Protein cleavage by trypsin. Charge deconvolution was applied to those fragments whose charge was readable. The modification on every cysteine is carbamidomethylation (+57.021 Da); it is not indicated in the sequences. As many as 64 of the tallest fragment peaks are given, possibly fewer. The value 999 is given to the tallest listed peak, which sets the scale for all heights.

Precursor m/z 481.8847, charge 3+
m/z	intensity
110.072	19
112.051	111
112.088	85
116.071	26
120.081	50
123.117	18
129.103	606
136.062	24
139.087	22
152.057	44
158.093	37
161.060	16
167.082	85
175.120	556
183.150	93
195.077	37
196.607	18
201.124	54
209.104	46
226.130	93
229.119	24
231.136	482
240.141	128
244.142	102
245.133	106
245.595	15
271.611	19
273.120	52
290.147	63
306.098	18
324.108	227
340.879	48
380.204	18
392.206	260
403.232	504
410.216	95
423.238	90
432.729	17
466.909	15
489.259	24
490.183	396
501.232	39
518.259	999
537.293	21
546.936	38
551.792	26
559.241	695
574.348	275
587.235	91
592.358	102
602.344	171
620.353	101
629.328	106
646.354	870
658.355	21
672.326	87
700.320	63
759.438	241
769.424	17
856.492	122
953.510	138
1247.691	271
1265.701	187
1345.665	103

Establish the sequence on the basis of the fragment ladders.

Neutral mass 1442.632 Da (precursor m/z 481.8847, 3+).

With water plus a proton (19.018) as the starting point, the y ladder from the C-terminus reads:
y1 175.120: +156.102 = R
y2 290.147: +115.027 = D
y3 403.232: +113.085 = L/I
y4 518.259: +115.027 = D
y5 646.354: +128.095 = K
y6 759.438: +113.084 = L/I
y7 856.492: +97.054 = P
Whole peptide (MH+) minus the last y ion: 587.15 = a gap (residues unknown)

Result: (587.15 Da)PLKDLDR, incomplete where a mass is shown. Leu and Ile weigh the same, so both are written L.

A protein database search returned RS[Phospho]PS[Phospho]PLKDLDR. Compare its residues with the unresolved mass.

587.15: RS[Phospho]PS[Phospho], 587.151 by calculation
Peptide mass: 1442.632 Da (calculated).

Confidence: 99%
Annotated peaks: 112.088 Imm-R-NH3 | 158.093 y1-NH3 | 175.120 y1 | 201.124 internal-DL-CO | 226.130 b2-H3PO4 | 229.119 internal-DL | 245.595 b4-H3PO4^2 | 273.120 y2-NH3 | 290.147 y2 | 306.098 b2-H2O | 324.108 b2 | 403.232 y3 | 490.183 b4-H3PO4 | 501.232 y4-NH3 | 518.259 y4 | 587.235 b5-H3PO4 | 629.328 y5-NH3 | 646.354 y5 | 700.320 b6-H3PO4 | 759.438 y6 | 856.492 y7